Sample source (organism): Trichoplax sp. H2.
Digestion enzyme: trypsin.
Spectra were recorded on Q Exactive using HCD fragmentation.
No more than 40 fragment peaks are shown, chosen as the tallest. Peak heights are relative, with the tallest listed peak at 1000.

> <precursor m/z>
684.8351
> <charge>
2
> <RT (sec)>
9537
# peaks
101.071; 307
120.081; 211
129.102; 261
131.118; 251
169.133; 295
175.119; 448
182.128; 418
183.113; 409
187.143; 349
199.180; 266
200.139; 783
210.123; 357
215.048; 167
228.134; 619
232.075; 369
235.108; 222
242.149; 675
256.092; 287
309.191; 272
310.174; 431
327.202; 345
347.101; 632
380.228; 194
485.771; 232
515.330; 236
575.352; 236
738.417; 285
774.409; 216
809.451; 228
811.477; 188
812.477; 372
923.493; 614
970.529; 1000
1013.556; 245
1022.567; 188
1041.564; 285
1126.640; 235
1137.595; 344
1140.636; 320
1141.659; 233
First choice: AC[+57.0215]DVNAYSSIIR [99%]
Calculated mass: 1367.6503 Da | Precursor error: +3.9 ppm | Explained intensity: 24% | Bonds covered: 7 of 11 | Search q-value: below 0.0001 | Protein: Dystroglycan 1 (TRIADDRAFT_60041, B3S750) | Measured neutral mass: 1367.656 Da | Order taken from the database: A1-C2, S8-I11
Identified fragments:
ion	m/z
y1	175.119
b2	232.075
b3	347.101
y5	575.352
y6	738.417
y7	809.451
y8	923.493
y9	1022.567
y10	1137.595
Further peaks fit a co-eluting peptide: QVVAPVSGDAVGIR/2 at m/z 684.39, with b2 228.134, b3 327.202, y5 515.330, y8 774.409, y10 970.529, y11 1041.564, y12 1140.636